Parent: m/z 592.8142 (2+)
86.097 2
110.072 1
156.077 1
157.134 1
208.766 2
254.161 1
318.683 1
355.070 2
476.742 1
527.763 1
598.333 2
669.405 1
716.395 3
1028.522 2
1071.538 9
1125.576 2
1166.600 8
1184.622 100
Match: RPRPEGMQTL
Probability: 0.90
Lower-ranked matches: -
Modifications: none; Theoretical neutral mass: 1183.6132 Da; Cleavages seen: 4 of 9; Source protein: DNA polymerase eta (POLH, Q9Y253); Organism: Homo sapiens; Observed mass: 1183.614 Da; Residues whose order the peaks leave open: R3-E5, G6-Q8, T9-L10
Assignments:
86.097	L/I immonium
254.161	b2
318.683	b5++
476.742	b8++
1028.522	y9
1184.622	p

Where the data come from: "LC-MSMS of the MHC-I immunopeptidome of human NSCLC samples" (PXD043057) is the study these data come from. The origin of the sample is Homo sapiens. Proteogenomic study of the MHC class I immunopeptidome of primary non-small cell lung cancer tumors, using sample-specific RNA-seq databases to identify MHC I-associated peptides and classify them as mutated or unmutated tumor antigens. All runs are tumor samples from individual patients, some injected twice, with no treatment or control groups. Sample conditions: material: lung tumor tissue; clinical group: non-small cell lung carcinoma; extract: MHC class I immunoprecipitation (W6/32), eluted peptides. Was there a digestion step? No, the peptides were measured without protease treatment. Data acquired on orbitrap.